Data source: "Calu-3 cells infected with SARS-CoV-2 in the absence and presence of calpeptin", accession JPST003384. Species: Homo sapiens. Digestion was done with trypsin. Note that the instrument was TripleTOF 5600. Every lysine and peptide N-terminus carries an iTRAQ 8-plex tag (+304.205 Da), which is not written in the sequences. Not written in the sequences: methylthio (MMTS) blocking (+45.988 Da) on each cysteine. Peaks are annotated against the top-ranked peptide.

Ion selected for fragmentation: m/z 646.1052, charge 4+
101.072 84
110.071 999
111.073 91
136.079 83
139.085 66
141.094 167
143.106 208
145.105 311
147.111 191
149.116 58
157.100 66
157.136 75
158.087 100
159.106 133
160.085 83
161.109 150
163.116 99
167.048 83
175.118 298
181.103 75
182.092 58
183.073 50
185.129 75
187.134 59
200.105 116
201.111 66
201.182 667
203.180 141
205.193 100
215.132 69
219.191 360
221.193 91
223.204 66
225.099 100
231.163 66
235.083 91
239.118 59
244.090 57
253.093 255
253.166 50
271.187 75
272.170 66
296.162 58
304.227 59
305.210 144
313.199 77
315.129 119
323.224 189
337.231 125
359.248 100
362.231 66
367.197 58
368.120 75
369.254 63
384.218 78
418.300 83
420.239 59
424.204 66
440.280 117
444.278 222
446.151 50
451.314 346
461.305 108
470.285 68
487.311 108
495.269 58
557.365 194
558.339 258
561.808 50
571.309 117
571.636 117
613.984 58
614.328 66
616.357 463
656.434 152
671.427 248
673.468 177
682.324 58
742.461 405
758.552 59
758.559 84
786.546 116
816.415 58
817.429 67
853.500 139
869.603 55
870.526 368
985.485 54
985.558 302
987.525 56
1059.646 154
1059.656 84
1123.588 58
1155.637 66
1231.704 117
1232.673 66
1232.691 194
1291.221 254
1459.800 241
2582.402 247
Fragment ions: 101.07: imm Q; 110.07: imm H; 111.07: imm H 13C; 175.12: y1; 231.16: b1^2; 315.13: internal DQA; 337.23: b3^2; 359.25: y3; 368.12: internal DHD; 461.31: b1; 487.31: y4; 557.37: b2-NH3; 558.34: y5; 561.81: y10^2; 571.31: b13^3; 613.98: b14^3; 616.36: b9^2; 656.43: b3-NH3; 671.43: y6; 673.47: b3; 742.46: y7; 758.56: a4; 786.55: b4; 853.50: y8-NH3; 869.60: b5-H2O; 870.53: y8; 985.56: y9; 1059.65: b7; 1231.70: b9; 1459.80: b11
Potential peptides: {"RIVITGDGDIDHDQALAQAIR": "almost certain, 99%"}
Molecular formula: C103[13C]7H185N34[15N]O36
Calculated monoisotopic mass: 2580.3927 Da
Intensity explained: 42%
Backbone bonds with an ion: 14 of 20
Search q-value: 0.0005
Protein match: Band 4.1-like protein 2 (EPB41L2, O43491)
Protein positions: 957-977
Measured neutral mass: 2580.392 Da